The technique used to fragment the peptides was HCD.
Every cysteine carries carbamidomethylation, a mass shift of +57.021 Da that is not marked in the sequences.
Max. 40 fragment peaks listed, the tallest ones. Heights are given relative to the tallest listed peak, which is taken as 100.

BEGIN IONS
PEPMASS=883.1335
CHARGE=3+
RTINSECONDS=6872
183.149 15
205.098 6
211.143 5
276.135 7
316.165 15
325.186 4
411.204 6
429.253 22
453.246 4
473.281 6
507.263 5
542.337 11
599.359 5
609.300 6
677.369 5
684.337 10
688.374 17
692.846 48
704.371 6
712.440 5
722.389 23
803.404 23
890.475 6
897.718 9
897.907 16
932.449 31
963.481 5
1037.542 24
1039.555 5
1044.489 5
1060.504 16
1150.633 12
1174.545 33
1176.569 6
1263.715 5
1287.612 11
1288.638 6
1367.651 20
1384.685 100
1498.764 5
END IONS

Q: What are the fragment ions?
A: 183.15 [int(LP-CO)]; 205.10 [b2]; 211.14 [int(LP)]; 276.14 [b3]; 316.17 [int(PAF)]; 325.19 [int(PLN)]; 429.25 [int(LPAF)]; 453.25 [int(PLNQ)]; 473.28 [y4]; 542.34 [int(PAFLL)]; 609.30 [b6]; 684.34 [y12-NH3^2+]; 688.37 [y6]; 692.85 [y12^2+]; 704.37 [b7-H2O]; 722.39 [b7]; 803.40 [y7]; 890.48 [b9]; 932.45 [y8]; 1037.54 [b10]; 1039.56 [y19-H2O^2+]; 1060.50 [y9]; 1150.63 [b11]; 1174.55 [y10]; 1263.72 [b12]; 1367.65 [y12-NH3]; 1384.69 [y12]

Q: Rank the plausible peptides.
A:
- FGAYLGLPAFLLPLNQEDNTNLAR (confident)

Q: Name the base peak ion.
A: m/z 1384.685 corresponds to y12, i.e. the last 12 residues (PLNQEDNTNLAR), charge 1+.

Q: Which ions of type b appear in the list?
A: b2, b3, b6, b7, b9, b10, b11 and b12.